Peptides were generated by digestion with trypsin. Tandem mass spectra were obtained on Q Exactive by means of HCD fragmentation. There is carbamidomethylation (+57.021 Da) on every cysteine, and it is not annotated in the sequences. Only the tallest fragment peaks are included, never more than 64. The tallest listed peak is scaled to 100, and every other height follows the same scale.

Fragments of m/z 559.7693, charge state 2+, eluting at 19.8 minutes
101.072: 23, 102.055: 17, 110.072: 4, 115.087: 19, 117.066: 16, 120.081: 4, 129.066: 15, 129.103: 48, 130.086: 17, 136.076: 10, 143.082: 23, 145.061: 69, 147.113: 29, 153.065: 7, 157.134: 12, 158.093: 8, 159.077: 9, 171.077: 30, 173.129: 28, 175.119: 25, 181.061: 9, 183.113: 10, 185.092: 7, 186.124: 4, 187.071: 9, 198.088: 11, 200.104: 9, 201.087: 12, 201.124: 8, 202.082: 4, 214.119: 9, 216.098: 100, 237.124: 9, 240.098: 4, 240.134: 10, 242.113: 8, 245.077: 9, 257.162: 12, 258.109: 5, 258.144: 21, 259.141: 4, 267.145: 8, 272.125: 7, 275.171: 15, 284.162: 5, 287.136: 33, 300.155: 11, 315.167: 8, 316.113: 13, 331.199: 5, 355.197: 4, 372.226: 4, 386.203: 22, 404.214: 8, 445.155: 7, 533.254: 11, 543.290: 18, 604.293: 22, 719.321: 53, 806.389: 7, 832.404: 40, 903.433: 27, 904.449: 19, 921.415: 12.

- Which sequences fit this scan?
  SGAALDAEEQK
Confidence: near certain, 99%

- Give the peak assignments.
  216.098 is b3 | 145.061 is b2 | 719.321 is y6 | 129.103 is y1-H2O | 832.404 is y7 | 287.136 is b4 | 147.113 is y1 | 903.433 is y8 | 101.072 is imm(Q) | 143.082 is int(AA) | 604.293 is y5 | 386.203 is y3-H2O | 258.144 is y2-NH3 | 115.087 is int(AA-CO) | 130.086 is y1-NH3 | 102.055 is imm(E) | 117.066 is a2 | 275.171 is y2 | 129.066 is int(GA) | 316.113 is int(DAE) | 257.162 is y2-H2O | 201.087 is int(AE) | 533.254 is y4 | 300.155 is int(ALD) | 198.088 is b3-H2O | 187.071 is int(DA) | 200.104 is int(GAA) | 159.077 is int(DA-CO) | 404.214 is y3 | 445.155 is int(DAEE) | 258.109 is int(EQ) | 240.098 is int(EQ-H2O) | 259.141 is a4

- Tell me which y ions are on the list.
  y1, y2, y3, y4, y5, y6, y7 and y8.